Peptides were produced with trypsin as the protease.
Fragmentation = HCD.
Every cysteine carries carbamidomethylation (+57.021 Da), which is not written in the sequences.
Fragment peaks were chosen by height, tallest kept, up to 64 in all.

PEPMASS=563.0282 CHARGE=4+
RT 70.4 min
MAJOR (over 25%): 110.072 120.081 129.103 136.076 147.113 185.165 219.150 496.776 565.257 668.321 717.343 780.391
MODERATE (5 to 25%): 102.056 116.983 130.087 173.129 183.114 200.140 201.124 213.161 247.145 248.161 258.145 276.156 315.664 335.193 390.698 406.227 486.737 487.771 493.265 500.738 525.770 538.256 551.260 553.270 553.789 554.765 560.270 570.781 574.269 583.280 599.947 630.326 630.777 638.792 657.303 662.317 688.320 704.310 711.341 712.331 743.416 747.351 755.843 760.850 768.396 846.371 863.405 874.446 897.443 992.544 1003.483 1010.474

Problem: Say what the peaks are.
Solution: y1 +K = 147.113 | y2 +T = 248.161 | y3 +S = 335.193 | y4 +A = 406.227 | y5 +S = 493.265 | y6 +H = 630.326 | y6++ = 315.664 | y7 +I = 743.416 | y8 +M = 874.446 | y9 +E = 1003.483 | y10++ +H = 570.781 | y18+++ = 668.321 | y19+++ +F = 717.343 | y19++++ = 538.256 | b2 +VF = 247.145 | b12++ = 688.320 | y1-H2O = 129.103 | y1-NH3 = 130.087 | y13-NH3++ = 712.331 | a2 = 219.150 | imm E = 102.056 | imm H = 110.072 | imm F = 120.081 | imm Y = 136.076

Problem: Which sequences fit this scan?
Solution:
1. VFGYRSVQGDHEMIHSASTK (0.99)